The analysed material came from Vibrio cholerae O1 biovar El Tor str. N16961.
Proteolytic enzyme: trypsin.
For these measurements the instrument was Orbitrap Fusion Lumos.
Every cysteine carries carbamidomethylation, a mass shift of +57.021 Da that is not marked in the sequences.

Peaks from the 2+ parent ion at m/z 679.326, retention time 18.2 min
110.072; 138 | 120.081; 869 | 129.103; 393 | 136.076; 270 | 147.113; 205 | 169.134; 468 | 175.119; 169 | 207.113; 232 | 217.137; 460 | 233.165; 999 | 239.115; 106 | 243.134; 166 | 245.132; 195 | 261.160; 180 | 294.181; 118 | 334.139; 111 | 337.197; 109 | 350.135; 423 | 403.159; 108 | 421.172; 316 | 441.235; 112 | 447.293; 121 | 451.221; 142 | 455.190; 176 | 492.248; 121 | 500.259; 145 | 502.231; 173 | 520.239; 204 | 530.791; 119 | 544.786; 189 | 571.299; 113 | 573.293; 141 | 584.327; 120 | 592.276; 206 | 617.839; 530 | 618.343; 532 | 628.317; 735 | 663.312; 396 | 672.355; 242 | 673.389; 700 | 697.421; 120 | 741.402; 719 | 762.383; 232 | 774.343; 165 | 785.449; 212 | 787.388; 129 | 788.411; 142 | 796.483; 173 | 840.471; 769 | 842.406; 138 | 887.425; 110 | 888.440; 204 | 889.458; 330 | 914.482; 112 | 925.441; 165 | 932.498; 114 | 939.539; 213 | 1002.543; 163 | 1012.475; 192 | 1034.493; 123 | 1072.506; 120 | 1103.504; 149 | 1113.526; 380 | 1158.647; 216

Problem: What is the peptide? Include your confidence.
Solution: LMTSYVAGQEMK - near certain, 99%

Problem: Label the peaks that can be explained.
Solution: 129.10: y1-H2O, 136.08: immonium Y, 147.11: y1, 217.14: a2, 245.13: b2, 592.28: y5, 663.31: y6, 762.38: y7, 925.44: y8, 1012.48: y9, 1113.53: y10

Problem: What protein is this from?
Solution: serine-type D-Ala-D-Ala carboxypeptidase (VC_A0270, Q9KMQ0), residues 68 to 79.